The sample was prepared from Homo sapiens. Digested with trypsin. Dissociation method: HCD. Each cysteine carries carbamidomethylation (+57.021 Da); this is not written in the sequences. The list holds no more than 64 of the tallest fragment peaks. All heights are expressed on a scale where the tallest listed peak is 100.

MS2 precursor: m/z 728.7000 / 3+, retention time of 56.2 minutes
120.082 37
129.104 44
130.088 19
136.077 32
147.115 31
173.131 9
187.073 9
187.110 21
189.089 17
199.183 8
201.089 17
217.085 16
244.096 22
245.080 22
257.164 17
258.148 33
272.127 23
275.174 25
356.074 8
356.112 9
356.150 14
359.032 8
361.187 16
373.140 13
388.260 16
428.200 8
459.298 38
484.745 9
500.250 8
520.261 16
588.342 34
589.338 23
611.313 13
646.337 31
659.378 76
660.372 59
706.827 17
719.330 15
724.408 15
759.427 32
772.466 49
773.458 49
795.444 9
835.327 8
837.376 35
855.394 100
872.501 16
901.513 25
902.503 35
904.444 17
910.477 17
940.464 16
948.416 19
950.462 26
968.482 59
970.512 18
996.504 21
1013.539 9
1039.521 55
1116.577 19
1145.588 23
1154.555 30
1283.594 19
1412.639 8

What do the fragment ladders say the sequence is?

Neutral precursor mass: 2183.078 Da, from m/z 728.7000 at charge 3+.

With water plus a proton (19.018) as the starting point, the y ladder from the C-terminus reads:
y1 147.115: +128.097 = K
y2 275.174: +128.059 = Q
y3 388.260: +113.086 = L/I
y4 459.298: +71.038 = A
y5 588.342: +129.044 = E
y6 659.378: +71.036 = A
y7 772.466: +113.088 = L/I
y8 901.513: +129.047 = E
y10 1145.588: +244.075 = a gap (could be D + E, or M(+15.99) + P, in either order)
MH+ - last y ion: 1038.50 = a gap, not read here

Series: b; read from: N-terminus; start: a proton (1.007):
b2 245.080: +244.073 = a gap (could be D + E, or M(+15.99) + P, in either order)
b4 500.250: +255.170 = a gap (could be R + V, in either order)
b(n) 855.394: +355.144 = a gap, not read here
b(n) 968.482: +113.088 = L/I
b(n) 1039.521: +71.039 = A
b(n) 1154.555: +115.034 = D
b(n) 1283.594: +129.039 = possibly E
b(n) 1412.639: +129.045 = E

Combined: <gap 244.073><gap 255.170><gap 355.144>LAD<gap 129.039>ELAEALQK. These steps give only the mass of each gap. Read L as L or I.

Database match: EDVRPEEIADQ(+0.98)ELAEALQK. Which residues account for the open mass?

244.073 = ED (calculated 244.070)
255.170 = VR (calculated 255.170)
355.144 = PEE (calculated 355.138)
129.039 = Q(+0.98) (calculated 129.043)
The peptide's calculated mass is 2183.059 Da.

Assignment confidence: 99%
Explained peaks: y1-18 129.104, y1-17 130.088, y1 147.115, internal-AD 187.073, internal-AE 201.089, a2 217.085, b2 245.080, y2-18 257.164, y2-17 258.148, internal-AEA 272.127, y2 275.174, internal-PEE 356.150, y3 388.260, b7^2 428.200, y4 459.298, b8^2 484.745, b4 500.250, b9^2 520.261, y5 588.342, y6 659.378, b12^2 706.827, y7 772.466, b7-18 837.376, b7 855.394, y8 901.513, b8-18 950.462, b8 968.482, y17^2 970.512, y9-17 1013.539, b9 1039.521, y10 1145.588, b10 1154.555, b11 1283.594, b12 1412.639